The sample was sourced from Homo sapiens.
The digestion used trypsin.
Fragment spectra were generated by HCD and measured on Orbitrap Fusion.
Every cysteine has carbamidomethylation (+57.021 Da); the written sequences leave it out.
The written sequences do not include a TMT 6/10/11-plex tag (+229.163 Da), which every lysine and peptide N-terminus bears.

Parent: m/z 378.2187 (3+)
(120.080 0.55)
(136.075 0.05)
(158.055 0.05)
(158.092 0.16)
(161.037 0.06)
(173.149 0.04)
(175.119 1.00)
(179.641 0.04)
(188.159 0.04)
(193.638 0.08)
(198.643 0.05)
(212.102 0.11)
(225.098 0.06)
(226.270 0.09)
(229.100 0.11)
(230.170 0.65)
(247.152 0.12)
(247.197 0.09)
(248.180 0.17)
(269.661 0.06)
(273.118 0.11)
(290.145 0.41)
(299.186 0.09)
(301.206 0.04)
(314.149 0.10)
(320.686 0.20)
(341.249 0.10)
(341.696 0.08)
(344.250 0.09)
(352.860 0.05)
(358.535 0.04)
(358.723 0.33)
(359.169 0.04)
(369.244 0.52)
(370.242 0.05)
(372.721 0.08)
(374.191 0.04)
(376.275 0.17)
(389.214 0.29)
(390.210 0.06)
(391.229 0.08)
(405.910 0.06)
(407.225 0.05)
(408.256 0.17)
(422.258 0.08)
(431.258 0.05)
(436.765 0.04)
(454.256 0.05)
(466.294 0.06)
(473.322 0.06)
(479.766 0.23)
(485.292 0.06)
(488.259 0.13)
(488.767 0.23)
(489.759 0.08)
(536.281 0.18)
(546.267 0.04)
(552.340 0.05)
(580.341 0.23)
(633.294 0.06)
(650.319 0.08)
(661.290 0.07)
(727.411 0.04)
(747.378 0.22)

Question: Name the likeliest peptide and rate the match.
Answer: RPNFVDR (prob. 99%)

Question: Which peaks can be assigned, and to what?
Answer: y1 at 175.119, whole tag at 230.170, imm F at 120.080, y2 at 290.145, y3 at 389.214, b3-NH3 at 580.341, b6(2+) at 479.766, y6 at 747.378, y4 at 536.281, y1-NH3 at 158.092, internal PN at 212.102, y2-NH3 at 273.118, b3(2+) at 299.186, b4(2+) at 372.721, b5(2+) at 422.258, b1(2+) at 193.638, y5 at 650.319, y5-NH3 at 633.294, b2-NH3 at 466.294, y6(2+) at 374.191, b4-NH3 at 727.411, internal PNF at 359.169

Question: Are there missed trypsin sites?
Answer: No.

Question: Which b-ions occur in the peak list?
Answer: b1, b3, b4, b5 and b6.

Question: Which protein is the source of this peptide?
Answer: Nonsense-mediated mRNA decay factor SMG8 (SMG8, Q8ND04), residues 733 to 739.